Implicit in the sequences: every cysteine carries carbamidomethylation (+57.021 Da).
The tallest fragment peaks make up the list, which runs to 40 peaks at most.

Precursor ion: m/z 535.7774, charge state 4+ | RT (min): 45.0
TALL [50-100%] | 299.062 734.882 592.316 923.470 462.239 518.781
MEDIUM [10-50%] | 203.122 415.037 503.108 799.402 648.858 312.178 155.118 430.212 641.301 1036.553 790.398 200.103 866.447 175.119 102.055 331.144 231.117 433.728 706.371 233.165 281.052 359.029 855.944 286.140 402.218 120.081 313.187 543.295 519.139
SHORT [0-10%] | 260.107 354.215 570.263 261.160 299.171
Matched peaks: imm(E) = 102.055 | imm(F) = 120.081 | y1 = 175.119 | internal AGA = 200.103 | a2 = 203.122 | b2 = 231.117 | internal LF-CO = 233.165 | internal MAG = 260.107 | internal LF = 261.160 | internal GDL = 286.140 | y2 = 312.178 | internal AGAL = 313.187 | internal MAGA = 331.144 | internal GPKA = 354.215 | a5 = 402.218 | b5 = 430.212 | y7 2+ = 433.728 | y8 2+ = 462.239 | y9 2+ = 518.781 | b6 = 543.295 | y4 = 570.263 | y10 2+ = 592.316 | y5 = 641.301 | y11 2+ = 648.858 | y12 2+ = 706.371 | y13 2+ = 734.882 | y14-H2O 2+ = 790.398 | y14 2+ = 799.402 | y15 2+ = 855.944 | y7 = 866.447 | y8 = 923.470 | y9 = 1036.553
Suggested sequence: VMAGALEGDLFIGPKAEEHR
Est. probability: 50%
Not ruled out: VMAGALEGDIFIGPKAEEHR (50%)

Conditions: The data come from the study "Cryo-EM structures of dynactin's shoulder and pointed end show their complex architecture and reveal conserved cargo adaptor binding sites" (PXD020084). The sample analysed here came from Homo sapiens. Purified dynactin crosslinked with BS3, acetone precipitated, reduced, alkylated, Lys-C/trypsin digested; crosslinks enriched by SCX or peptide SEC fractionation; nanoLC on 50 cm EASY-Spray column, Orbitrap Fusion Lumos data-dependent acquisition. Proteolytic enzyme: trypsin. Acquired on Orbitrap Fusion Lumos.